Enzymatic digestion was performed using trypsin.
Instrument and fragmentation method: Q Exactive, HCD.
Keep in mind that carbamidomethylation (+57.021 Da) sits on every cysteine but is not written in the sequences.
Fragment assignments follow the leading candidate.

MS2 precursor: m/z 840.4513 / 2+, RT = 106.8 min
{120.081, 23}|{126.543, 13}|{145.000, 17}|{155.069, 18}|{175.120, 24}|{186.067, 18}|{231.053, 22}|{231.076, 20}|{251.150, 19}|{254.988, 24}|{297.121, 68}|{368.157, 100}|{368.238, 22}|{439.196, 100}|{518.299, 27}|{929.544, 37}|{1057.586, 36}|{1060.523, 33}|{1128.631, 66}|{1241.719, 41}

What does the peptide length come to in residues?
Residues: 16.

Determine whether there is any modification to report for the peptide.
Reportable modification: yes; cyclisation to pyroglutamate on the N-terminus.

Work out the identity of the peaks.
175.120 = y1 | 297.121 = b3 | 368.157 = b4 | 439.196 = b5 | 518.299 = y4 | 929.544 = y8 | 1057.586 = y9 | 1128.631 = y10 | 1241.719 = y11

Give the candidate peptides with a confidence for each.
1) [Gln->pyro-Glu]-QGQAALAQLQAVLTER | 0.90

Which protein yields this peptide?
Tubulin-specific chaperone C (Tbcc, Q8VCN9), residues 111 to 126.

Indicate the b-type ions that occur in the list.
b3, b4 and b5.